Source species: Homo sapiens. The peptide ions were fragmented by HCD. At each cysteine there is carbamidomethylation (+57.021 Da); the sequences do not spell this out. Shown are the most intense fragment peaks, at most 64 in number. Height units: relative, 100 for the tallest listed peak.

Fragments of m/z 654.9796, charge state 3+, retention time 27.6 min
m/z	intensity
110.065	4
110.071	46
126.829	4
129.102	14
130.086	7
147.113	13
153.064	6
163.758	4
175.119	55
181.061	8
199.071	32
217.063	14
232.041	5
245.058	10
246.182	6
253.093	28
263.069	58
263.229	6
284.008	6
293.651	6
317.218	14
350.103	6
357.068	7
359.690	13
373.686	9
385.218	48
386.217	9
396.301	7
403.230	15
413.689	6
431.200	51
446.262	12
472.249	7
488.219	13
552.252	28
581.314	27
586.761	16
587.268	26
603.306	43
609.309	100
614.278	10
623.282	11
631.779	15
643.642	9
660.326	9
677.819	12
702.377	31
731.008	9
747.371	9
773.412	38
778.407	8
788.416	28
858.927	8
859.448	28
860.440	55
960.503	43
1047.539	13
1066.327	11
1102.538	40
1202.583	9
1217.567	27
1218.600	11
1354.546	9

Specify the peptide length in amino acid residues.
Its length is 17 residues.

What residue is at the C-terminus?
Arginine, written R.

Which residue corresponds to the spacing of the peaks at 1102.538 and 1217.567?
The gap amounts to 115.029; the matching residue is aspartate (D) at residue mass 115.027.

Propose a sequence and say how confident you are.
{"RIDSHHDNQSAVAELDR": "confident, 99%"}

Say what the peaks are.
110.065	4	none
110.071	46	imm(H)
126.829	4	none
129.102	14	none
130.086	7	none
147.113	13	none
153.064	6	none
163.758	4	none
175.119	55	y1
181.061	8	none
199.071	32	none
217.063	14	none
232.041	5	none
245.058	10	none
246.182	6	none
253.093	28	internal-HD
263.069	58	none
263.229	6	none
284.008	6	none
293.651	6	none
317.218	14	none
350.103	6	none
357.068	7	none
359.690	13	none
373.686	9	b6++
385.218	48	b3
386.217	9	none
396.301	7	none
403.230	15	y3
413.689	6	none
431.200	51	b7++
446.262	12	none
472.249	7	b4
488.219	13	b8++
552.252	28	b9++
581.314	27	a5
586.761	16	b10-H2O++
587.268	26	none
603.306	43	y5
609.309	100	b5
614.278	10	none
623.282	11	none
631.779	15	none
643.642	9	none
660.326	9	none
677.819	12	y12++
702.377	31	y6
731.008	9	none
747.371	9	none
773.412	38	y7
778.407	8	none
788.416	28	none
858.927	8	none
859.448	28	none
860.440	55	y8
960.503	43	none
1047.539	13	none
1066.327	11	none
1102.538	40	y10
1202.583	9	none
1217.567	27	y11
1218.600	11	none
1354.546	9	none

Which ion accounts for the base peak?
The m/z 609.309 peak is b5, meaning the first 5 residues (RIDSH), charge 1+.